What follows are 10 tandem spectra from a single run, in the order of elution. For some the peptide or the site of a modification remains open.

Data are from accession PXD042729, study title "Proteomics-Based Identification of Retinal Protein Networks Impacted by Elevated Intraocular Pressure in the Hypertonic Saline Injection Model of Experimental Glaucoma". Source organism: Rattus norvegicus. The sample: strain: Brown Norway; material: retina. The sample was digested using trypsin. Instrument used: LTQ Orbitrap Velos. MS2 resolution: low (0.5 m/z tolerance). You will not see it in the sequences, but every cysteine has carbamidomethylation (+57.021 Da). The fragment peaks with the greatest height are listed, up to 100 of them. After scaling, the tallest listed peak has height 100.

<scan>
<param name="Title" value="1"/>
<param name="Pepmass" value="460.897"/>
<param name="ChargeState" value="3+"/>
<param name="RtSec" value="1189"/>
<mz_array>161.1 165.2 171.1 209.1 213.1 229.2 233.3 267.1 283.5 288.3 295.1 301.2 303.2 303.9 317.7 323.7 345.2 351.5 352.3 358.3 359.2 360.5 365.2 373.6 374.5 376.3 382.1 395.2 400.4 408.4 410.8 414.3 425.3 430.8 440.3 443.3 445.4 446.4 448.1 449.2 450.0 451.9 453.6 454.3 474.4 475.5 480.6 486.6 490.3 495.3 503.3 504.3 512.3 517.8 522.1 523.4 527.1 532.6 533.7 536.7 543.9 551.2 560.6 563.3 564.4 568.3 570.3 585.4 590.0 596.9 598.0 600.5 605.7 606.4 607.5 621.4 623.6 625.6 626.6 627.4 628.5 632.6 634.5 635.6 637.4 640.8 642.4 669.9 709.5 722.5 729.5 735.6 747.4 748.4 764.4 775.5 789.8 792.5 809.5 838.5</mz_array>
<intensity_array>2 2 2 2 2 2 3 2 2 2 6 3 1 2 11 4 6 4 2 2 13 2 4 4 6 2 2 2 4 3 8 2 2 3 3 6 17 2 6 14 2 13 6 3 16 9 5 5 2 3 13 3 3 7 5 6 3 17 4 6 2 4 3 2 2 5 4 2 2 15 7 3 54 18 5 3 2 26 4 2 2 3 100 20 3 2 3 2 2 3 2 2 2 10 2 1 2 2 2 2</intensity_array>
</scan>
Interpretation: LGFRDGTCDALR
Estimated probability: 99%
Molecular formula: C57H93N19O19S
Theoretical neutral mass: 1379.6616 Da
Matched peaks: 317.7 y5(2+), 359.2 y3, 445.4 b8-H2O(2+) or y8-H2O(2+), 474.4 y4 or b4, 532.6 y9(2+), 596.9 y10-H2O(2+), 605.7 y10(2+), 625.6 y11-H2O(2+), 634.5 y5 or y11(2+), 747.4 b7

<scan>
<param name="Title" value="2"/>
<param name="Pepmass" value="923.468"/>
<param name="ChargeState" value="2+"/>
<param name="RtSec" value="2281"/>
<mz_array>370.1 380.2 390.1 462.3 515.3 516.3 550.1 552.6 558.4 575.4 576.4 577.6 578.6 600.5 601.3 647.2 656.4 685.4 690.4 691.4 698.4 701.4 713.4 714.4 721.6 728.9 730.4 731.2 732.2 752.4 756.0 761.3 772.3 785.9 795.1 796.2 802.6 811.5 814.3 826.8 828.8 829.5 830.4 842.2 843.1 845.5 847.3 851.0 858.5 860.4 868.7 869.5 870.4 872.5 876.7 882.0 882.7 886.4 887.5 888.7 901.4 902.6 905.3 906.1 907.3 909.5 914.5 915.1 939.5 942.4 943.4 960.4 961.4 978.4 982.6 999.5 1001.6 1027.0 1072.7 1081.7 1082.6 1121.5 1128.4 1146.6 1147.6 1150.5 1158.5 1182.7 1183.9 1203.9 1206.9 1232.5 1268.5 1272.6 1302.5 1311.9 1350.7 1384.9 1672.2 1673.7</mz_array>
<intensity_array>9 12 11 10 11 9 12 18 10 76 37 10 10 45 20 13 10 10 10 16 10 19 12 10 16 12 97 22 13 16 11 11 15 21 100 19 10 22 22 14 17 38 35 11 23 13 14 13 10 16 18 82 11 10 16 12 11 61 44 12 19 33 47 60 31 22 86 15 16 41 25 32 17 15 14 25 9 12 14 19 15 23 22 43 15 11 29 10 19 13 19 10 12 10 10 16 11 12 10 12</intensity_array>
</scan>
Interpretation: GAEEMETVIPVDIMRR
Estimated probability: 99%
Molecular formula: C77H132N22O26S2
Theoretical neutral mass: 1844.9125 Da
Matched peaks: 462.3 y3, 550.1 y9(2+), 558.4 y4-NH3, 575.4 y4, 576.4 y4+i, 600.5 y10(2+), 647.2 b6, 690.4 y5, 730.4 y12(2+), 795.1 y13(2+), 847.3 b8, 886.4 y7, 887.5 y7+i, 914.5 precursor-H2O(2+), 942.4 b9-H2O, 943.4 b9-H2O+i, 960.4 b9, 961.4 b9+i, 982.6 y8-NH3, 999.5 y8

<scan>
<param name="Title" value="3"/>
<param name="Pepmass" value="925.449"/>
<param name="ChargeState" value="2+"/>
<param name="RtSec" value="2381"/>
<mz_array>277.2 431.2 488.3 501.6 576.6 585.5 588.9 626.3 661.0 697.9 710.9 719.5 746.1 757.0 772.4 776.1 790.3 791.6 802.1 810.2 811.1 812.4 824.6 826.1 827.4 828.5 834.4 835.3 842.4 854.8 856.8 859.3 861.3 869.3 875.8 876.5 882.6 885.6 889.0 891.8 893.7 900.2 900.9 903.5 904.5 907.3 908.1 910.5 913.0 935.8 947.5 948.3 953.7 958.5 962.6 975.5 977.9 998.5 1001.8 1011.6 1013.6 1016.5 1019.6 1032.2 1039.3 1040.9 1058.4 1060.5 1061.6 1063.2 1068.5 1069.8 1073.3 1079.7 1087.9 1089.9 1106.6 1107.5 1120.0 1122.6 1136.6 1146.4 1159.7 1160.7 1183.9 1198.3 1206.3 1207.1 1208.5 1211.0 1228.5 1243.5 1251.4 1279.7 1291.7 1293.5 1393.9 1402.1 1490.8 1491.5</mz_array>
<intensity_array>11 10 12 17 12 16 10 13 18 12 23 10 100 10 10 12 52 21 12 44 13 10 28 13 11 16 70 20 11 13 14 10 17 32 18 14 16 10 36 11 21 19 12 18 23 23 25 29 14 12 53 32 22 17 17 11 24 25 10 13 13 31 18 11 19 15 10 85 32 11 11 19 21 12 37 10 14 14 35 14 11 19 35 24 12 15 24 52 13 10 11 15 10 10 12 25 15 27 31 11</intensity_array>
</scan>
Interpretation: TEEPSFVLLDTDAAGER
Estimated probability: 99%
Molecular formula: C79H124N20O31
Theoretical neutral mass: 1848.8741 Da
Matched peaks: 719.5 y7, 746.1 y14(2+), 772.4 b7-H2O, 790.3 b7, 834.4 y8, 835.3 y8+i, 903.5 b8, 947.5 y9, 998.5 b9-H2O, 1016.5 b9, 1060.5 y10, 1061.6 y10+i, 1159.7 y11, 1160.7 y11+i, 1490.8 y14

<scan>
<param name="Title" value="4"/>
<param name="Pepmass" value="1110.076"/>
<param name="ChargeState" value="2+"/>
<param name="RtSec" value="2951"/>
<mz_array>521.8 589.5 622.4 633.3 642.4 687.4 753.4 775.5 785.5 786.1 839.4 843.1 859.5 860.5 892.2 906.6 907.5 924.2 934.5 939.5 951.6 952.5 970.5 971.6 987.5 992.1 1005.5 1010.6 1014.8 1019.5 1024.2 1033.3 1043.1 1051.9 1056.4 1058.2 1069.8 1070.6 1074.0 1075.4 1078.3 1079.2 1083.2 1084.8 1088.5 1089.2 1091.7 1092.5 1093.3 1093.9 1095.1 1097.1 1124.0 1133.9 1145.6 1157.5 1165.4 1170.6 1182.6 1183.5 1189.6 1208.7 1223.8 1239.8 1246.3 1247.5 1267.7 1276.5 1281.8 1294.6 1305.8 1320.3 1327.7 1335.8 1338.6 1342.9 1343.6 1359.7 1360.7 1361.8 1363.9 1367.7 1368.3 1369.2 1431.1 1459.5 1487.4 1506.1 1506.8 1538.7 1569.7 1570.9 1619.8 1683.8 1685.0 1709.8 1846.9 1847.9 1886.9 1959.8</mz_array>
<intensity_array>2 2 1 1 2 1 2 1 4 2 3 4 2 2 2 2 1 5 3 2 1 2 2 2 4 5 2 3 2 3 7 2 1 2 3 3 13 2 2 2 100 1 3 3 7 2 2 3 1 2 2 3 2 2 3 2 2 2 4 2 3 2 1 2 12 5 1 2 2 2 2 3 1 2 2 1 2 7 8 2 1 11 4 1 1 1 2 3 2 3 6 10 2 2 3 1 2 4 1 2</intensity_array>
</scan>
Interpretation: TASIYNPIIYIMM[+15.9949]NKQFR
Estimated probability: 75%
Other contenders: TASIYNPIIYIM[+15.9949]MNKQFR (15%)
Matched peaks (top candidate): 785.5 y12(2+), 839.4 y6, 860.5 b8, 970.5 y7, 1024.2 y16(2+), 1246.3 y9, 1247.5 y9+i, 1359.7 y10, 1569.7 y12, 1683.8 y13

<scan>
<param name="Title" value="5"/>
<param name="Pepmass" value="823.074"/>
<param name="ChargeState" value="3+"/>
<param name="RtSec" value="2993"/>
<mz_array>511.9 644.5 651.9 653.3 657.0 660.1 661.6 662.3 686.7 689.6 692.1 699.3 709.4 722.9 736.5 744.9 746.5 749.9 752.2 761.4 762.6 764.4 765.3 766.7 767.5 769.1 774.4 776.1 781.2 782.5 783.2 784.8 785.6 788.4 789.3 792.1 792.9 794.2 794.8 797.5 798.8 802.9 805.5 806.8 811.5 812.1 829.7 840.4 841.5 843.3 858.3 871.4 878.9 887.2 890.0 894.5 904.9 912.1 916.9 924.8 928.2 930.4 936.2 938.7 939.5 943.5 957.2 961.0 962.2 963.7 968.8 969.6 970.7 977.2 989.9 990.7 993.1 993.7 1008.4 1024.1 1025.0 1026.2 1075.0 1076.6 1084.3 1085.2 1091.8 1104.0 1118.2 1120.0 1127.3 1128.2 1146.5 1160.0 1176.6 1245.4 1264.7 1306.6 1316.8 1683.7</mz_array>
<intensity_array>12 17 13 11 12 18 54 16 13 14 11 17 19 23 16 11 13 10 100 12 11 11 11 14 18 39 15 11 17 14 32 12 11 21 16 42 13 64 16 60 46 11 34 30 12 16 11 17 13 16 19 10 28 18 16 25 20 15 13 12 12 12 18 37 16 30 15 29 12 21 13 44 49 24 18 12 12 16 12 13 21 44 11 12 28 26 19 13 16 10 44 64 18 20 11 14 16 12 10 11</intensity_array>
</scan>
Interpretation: DVSDIEEDKDGIEKAYQILMR
Estimated probability: 99%
Molecular formula: C105H171N27O39S
Theoretical neutral mass: 2466.1948 Da
Matched peaks: 661.6 y11(2+), 752.2 y19(3+), 783.2 y13(2+), 788.4 b7, 805.5 y6-H2O, 840.4 y14(2+), 894.5 y7, 904.9 y15(2+) or b16(2+), 968.8 b17(2+), 969.6 y16(2+), 1025.0 b18(2+), 1026.2 y17(2+), 1127.3 y19(2+), 1146.5 b10, 1176.6 y20(2+), 1264.7 y10

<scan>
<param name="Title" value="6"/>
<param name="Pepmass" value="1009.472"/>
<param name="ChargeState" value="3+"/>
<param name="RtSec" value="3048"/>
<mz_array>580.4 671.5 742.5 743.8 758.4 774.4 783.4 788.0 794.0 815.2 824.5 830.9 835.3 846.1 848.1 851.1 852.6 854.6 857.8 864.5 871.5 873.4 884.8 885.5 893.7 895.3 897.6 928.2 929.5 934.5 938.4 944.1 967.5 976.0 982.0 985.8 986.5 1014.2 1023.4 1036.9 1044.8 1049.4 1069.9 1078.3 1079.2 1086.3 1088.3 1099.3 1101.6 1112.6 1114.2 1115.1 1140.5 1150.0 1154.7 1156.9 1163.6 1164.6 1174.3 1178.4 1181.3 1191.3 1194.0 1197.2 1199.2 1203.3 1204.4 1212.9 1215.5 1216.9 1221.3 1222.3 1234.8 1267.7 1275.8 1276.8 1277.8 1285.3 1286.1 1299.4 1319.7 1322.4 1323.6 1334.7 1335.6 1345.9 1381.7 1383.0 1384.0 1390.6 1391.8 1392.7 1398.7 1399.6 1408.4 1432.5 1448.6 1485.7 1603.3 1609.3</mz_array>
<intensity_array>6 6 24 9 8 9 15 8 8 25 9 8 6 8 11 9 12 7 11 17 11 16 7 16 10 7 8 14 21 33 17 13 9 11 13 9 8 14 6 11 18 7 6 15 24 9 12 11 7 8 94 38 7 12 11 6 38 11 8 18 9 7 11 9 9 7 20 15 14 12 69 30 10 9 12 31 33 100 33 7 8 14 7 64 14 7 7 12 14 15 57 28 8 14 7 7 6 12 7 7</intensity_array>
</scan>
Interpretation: MINVQDVAECPHFSPFADELTDYVTK
Estimated probability: 99%
Molecular formula: C134H200N32O44S2
Theoretical neutral mass: 3025.3838 Da
Matched peaks: 783.4 b7-NH3, 815.2 b14(2+), 871.5 b8, 885.5 y15(2+), 1014.2 y17(2+), 1078.3 y18(2+), 1114.2 y19(2+), 1154.7 y10 or y20-H2O(2+), 1163.6 y20(2+), 1221.3 y21(2+), 1285.3 y22(2+), 1334.7 y23(2+), 1390.6 b24(2+), 1391.8 y24(2+), 1398.7 y12, 1485.7 y13

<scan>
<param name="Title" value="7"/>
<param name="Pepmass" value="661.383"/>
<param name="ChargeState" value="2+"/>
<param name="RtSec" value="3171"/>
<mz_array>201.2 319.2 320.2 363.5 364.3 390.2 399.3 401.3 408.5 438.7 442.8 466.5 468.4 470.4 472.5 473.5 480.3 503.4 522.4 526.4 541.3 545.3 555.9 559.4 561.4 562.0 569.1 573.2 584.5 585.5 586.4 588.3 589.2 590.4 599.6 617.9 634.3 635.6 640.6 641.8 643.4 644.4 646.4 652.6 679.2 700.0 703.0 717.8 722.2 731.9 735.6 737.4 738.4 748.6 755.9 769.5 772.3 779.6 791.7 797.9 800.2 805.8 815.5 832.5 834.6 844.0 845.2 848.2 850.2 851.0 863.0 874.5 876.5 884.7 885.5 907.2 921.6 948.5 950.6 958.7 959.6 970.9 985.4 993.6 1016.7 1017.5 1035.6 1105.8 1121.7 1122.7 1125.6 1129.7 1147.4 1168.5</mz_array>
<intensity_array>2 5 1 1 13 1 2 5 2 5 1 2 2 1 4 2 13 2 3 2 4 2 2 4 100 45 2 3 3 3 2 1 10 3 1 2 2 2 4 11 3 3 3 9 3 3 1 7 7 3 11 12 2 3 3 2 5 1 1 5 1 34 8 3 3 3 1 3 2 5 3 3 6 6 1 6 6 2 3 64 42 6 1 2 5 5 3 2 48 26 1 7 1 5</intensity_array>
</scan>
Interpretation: TVYPEFLALLR
Estimated probability: 99%
Molecular formula: C64H100N14O16
Theoretical neutral mass: 1320.7442 Da
Matched peaks: 201.2 b2, 364.3 b3, 401.3 y3, 472.5 y4, 473.5 y4+i, 561.4 y9(2+), 585.5 y5, 590.4 b5, 652.6 precursor-H2O(2+), 737.4 b6, 738.4 b6+i, 832.5 b7-H2O, 921.6 b8, 958.7 y8, 959.6 y8+i, 1016.7 b9-H2O, 1121.7 y9, 1122.7 y9+i, 1129.7 b10-H2O

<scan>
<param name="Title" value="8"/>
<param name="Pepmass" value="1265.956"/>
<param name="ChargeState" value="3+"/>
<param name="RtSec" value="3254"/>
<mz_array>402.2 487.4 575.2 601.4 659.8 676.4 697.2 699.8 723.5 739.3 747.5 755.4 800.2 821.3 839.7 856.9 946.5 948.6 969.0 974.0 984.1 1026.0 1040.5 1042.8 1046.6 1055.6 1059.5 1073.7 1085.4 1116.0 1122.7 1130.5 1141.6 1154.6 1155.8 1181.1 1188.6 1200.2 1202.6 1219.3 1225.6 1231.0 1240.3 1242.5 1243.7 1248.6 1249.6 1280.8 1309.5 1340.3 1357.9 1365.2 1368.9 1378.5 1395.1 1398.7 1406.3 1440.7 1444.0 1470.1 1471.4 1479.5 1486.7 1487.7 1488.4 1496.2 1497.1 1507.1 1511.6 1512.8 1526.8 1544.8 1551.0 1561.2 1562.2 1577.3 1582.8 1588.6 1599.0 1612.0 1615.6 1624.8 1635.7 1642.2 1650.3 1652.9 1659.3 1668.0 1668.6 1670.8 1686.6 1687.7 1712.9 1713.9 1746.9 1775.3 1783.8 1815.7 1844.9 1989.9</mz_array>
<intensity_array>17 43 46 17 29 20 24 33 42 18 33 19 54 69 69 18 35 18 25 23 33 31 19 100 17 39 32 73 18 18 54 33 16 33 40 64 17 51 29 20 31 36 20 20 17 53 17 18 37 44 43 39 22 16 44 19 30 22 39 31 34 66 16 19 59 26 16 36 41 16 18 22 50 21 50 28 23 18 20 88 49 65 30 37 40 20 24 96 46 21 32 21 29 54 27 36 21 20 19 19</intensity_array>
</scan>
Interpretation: AMAAINERPIIFALSNPTAQAECTAEDAYTLTEGR
Estimated probability: 99%
Molecular formula: C162H259N45O56S2
Theoretical neutral mass: 3794.8244 Da
Matched peaks: 575.2 y5, 676.4 y6, 800.2 b15(2+), 839.7 y7, 856.9 b16(2+), 1042.8 y19(2+), 1046.6 b20-H2O(2+), 1055.6 b20(2+), 1154.6 y10, 1155.8 b22(2+), 1225.6 y11, 1242.5 y34(3+), 1365.2 y25(2+), 1398.7 b13, 1444.0 b27(2+), 1479.5 b28(2+), 1486.7 y13, 1561.2 b29(2+), 1599.0 b15, 1615.6 y14, 1668.0 b31(2+), 1686.6 y15, 1687.7 y15+i, 1712.9 b16

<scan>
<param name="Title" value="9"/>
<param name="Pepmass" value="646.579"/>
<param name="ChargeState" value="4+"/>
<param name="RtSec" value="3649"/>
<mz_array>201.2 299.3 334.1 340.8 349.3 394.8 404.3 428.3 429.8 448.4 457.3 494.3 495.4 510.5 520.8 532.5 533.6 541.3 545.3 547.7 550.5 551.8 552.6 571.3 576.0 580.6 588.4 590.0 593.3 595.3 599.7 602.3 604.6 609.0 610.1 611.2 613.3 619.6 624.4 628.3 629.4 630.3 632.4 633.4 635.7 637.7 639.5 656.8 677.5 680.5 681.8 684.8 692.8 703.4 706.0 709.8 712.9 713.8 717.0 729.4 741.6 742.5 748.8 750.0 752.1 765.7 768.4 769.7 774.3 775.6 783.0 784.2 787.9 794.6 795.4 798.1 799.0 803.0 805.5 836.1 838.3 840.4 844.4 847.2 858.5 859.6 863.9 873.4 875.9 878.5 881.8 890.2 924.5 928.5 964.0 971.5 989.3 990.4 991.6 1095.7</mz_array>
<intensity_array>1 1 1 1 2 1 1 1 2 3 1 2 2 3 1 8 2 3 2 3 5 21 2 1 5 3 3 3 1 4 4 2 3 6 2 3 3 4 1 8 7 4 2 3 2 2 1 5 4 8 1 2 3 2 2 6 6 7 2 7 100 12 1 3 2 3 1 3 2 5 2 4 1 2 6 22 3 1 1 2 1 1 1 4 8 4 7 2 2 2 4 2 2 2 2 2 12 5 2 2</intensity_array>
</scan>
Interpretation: VTSEGALAEMLGADLQMLSGDPHLK
Estimated probability: 99%
Molecular formula: C110H183N29O38S2
Theoretical neutral mass: 2582.2720 Da
Matched peaks: 532.5 y15(3+), 545.3 b6, 551.8 b11(2+), 677.5 y12(2+), 712.9 y13(2+), 729.4 b8, 741.6 y14(2+), 798.1 y15(2+), 858.5 b9, 989.3 b10, 990.4 b10+i

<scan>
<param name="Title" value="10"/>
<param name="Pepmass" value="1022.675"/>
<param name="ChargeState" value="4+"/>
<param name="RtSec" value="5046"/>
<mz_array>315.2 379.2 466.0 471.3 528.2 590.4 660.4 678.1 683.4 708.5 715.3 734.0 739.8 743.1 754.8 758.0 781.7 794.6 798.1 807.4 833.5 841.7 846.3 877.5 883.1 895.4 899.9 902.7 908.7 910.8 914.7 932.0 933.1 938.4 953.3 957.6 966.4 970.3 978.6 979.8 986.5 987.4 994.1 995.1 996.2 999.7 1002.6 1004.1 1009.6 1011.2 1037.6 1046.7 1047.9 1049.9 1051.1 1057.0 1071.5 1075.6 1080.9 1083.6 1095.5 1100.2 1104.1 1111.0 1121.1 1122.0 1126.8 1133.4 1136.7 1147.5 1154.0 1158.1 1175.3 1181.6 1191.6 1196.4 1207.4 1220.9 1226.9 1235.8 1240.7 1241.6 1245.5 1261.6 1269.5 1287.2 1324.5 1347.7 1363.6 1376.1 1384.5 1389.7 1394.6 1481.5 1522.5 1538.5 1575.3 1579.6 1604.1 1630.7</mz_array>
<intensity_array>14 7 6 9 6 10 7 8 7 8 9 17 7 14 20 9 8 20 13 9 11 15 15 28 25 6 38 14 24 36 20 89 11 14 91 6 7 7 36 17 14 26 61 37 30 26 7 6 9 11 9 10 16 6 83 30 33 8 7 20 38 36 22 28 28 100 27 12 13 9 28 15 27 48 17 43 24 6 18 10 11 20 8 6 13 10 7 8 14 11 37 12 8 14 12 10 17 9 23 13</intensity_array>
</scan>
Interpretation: NFCYGGVSNFQNPGCCYGSSFYRPWGSGSGFGYSTY
Estimated probability: 60%
Matched peaks: 590.4 y5, 932.0 b16(2+), 938.4 y9, 1347.7 y13-H2O, 1604.1 b28(2+)